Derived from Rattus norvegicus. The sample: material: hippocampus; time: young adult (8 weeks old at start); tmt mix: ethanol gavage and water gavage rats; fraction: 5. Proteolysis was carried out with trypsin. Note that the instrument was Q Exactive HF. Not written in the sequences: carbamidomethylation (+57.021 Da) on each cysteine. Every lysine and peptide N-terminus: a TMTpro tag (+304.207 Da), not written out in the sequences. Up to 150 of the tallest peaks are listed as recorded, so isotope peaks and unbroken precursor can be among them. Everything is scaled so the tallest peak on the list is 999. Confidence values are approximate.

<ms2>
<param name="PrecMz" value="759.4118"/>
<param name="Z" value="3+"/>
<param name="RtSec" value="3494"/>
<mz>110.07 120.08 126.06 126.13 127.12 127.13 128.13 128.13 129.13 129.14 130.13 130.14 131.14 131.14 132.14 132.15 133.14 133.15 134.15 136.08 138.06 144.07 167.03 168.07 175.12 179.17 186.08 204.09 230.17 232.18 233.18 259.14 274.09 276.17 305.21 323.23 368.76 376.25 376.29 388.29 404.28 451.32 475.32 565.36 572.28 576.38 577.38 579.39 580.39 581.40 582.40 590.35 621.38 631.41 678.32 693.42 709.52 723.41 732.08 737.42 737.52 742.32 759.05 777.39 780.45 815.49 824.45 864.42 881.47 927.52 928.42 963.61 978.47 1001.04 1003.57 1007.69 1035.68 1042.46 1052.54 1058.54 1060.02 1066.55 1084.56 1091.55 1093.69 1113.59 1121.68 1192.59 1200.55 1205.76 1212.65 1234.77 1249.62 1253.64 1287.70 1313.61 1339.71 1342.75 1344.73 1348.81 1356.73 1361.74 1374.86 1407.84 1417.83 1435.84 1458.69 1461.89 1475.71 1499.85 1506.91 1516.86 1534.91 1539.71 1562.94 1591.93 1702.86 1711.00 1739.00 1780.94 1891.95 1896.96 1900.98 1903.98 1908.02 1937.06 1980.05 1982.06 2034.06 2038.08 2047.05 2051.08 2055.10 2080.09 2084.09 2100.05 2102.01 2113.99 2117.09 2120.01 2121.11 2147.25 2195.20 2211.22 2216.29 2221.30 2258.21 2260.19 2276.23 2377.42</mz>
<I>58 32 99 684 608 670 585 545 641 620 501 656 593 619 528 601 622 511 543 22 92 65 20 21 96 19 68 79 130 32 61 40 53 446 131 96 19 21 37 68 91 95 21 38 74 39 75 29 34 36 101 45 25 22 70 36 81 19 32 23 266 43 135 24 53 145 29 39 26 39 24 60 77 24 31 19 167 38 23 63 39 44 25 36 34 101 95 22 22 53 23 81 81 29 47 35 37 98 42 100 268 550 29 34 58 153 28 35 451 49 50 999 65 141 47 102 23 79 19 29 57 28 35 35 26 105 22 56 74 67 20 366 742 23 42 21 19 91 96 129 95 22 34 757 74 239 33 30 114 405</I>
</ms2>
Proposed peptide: KPEGTINSVGFM(ox)DTR [99%]
PTMs: oxidation on M12; Elemental formula: C86[13C]14H164N22[15N]4O31S; Error: +0.4 ppm; Explained intensity: 59%; Cleavages seen: 11 of 14; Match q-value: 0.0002
Matched peaks: 120.08: Imm-F, 126.13: reporter ion, 127.12: reporter ion, 127.13: reporter ion, 128.13: reporter ion, 128.13: reporter ion, 129.13: reporter ion, 129.14: reporter ion, 130.13: reporter ion, 130.14: reporter ion, 131.14: reporter ion, 131.14: reporter ion, 132.14: reporter ion, 132.15: reporter ion, 133.14: reporter ion, 133.15: reporter ion, 134.15: reporter ion, 175.12: y1, 259.14: y2-NH3, 276.17: y2, 305.21: tag ion, 678.32: y6-CH4SO, 709.52: a1, 737.52: b1, 742.32: y6, 777.39: y7-CH4SO, 864.42: y8-CH4SO, 928.42: y8, 963.61: b3, 978.47: y9-CH4SO, 1001.04: b13++, 1042.46: y9, 1091.55: y10-CH4SO, 1093.69: a5, 1121.68: b5, 1192.59: y11-CH4SO, 1234.77: b6, 1249.62: y12-CH4SO, 1313.61: y12, 1348.81: b7, 1407.84: a8, 1417.83: b8-H2O, 1435.84: b8, 1475.71: y14-CH4SO, 1506.91: a9, 1534.91: b9, 1539.71: y14, 1591.93: b10, 1711.00: a11, 1739.00: b11, 1937.06: b13-CH4SO, 2084.09: b14-H2O, 2276.23: parent